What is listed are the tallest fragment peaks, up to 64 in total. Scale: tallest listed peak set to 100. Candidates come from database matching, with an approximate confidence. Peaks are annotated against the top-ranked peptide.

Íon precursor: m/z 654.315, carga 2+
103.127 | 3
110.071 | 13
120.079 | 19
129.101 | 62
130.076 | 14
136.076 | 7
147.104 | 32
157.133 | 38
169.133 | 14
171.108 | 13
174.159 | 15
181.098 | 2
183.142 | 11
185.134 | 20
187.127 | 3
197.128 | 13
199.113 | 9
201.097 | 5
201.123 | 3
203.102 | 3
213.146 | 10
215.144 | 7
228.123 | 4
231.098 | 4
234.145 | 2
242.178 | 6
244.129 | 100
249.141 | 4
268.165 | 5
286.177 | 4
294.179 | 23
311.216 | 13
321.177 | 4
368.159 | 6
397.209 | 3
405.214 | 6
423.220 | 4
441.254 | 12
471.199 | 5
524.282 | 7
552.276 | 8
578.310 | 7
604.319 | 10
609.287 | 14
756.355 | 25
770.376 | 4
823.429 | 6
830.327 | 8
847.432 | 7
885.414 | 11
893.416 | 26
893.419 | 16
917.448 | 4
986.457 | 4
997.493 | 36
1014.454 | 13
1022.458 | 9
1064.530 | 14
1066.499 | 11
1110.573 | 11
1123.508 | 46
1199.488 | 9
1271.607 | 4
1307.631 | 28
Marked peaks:
294.179 y2 +FK
423.220 y3 +E
609.287 y5 +AD
756.355 y6 +F
893.416 y7 +H
1022.458 y8 +E
1123.508 y9 +T
286.177 b3 +AIT
552.276 b5 +EH
770.376 b7 +FA
885.414 b8 +D
1014.454 b9 +E
129.101 y1-H2O
405.214 y3-H2O
268.165 b3-H2O
397.209 b4-H2O
157.133 a2
524.282 a5
986.457 a9
1307.631 precursor
368.159 internal-TEH
471.199 internal-HFAD
110.071 imm(H)
120.079 imm(F)
Peptide: AITEHFADEFK
Confidence: almost certain
Lower-ranked matches: n/a
Formula: C60H86N14O19; Monoisotopic mass: 1306.6194 Da; Explained intensity: 44%; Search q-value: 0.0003

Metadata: Proteins were digested with trypsin.